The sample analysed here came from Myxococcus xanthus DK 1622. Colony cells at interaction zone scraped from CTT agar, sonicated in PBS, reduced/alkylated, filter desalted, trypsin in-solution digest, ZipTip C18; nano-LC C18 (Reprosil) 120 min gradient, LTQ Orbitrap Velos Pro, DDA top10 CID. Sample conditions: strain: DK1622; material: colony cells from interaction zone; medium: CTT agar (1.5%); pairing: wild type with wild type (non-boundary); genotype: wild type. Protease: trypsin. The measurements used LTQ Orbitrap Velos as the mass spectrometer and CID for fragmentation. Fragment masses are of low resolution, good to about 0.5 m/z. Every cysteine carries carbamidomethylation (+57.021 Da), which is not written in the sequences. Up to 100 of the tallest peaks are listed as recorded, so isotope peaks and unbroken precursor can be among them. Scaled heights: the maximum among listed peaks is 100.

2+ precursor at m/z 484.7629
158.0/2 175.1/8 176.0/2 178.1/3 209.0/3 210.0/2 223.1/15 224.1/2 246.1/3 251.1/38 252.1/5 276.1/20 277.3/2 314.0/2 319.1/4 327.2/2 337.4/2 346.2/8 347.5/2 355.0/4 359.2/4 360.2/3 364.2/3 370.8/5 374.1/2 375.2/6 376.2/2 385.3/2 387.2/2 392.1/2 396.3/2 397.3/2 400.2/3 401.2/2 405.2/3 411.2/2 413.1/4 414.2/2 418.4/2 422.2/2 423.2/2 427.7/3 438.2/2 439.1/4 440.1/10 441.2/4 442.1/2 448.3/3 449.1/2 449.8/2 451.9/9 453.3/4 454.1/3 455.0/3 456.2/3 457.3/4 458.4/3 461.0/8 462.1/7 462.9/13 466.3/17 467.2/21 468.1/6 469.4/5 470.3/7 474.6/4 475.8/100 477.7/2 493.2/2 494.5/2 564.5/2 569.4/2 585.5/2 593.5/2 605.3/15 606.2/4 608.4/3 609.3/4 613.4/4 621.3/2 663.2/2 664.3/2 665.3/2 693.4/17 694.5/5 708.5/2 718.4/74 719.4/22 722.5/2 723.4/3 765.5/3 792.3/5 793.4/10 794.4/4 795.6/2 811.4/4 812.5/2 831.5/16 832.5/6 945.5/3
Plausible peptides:
1. HLLEAETR (99%)
Chemical formula: C41H69N13O14; Calculated monoisotopic mass: 967.5087 Da; Precursor error: +2.6 ppm; Intensity explained: 54%; Bonds covered: 7 of 7; Order not shown by the fragments: none
Identified fragments: [(175.1, "y1"), (276.1, "y2"), (405.2, "y3"), (605.3, "y5"), (718.4, "y6"), (831.5, "y7"), (251.1, "b2"), (364.2, "b3"), (493.2, "b4"), (693.4, "b6"), (158.0, "y1-NH3"), (346.2, "b3-H2O"), (223.1, "a2"), (475.8, "precursor-H2O^2+"), (606.2, "y5 13C"), (694.5, "b6 13C"), (719.4, "y6 13C"), (832.5, "y7 13C")]